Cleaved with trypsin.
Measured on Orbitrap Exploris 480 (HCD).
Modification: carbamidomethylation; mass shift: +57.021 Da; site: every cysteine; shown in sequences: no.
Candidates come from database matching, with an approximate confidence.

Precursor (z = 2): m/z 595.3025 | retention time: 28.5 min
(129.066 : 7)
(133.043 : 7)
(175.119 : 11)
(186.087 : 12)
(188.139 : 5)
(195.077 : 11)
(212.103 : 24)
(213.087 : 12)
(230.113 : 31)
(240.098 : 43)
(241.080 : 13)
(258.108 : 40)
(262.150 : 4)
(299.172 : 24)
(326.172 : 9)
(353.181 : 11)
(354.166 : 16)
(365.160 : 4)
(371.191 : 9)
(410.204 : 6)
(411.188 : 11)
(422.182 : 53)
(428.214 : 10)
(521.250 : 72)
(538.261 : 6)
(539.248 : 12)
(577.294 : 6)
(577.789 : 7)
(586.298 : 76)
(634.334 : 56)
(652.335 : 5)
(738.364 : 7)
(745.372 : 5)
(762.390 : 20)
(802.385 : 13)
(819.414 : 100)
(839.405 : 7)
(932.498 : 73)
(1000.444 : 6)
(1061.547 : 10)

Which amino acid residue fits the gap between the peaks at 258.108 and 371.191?
Difference 113.083, in line with leucine or isoleucine (L/I) (residue mass 113.084).

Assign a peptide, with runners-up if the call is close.
QELLM(ox)QQQR [98%]

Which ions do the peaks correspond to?
819.414 is y6 | 586.298 is precursor-H2O²⁺ | 932.498 is y7 | 240.098 is b2-H2O | 258.108 is b2 | 230.113 is a2 | 354.166 is b3-NH3 | 802.385 is y6-NH3 | 241.080 is b2-NH3 | 353.181 is b3-H2O | 175.119 is y1 | 1061.547 is y8 | 371.191 is b3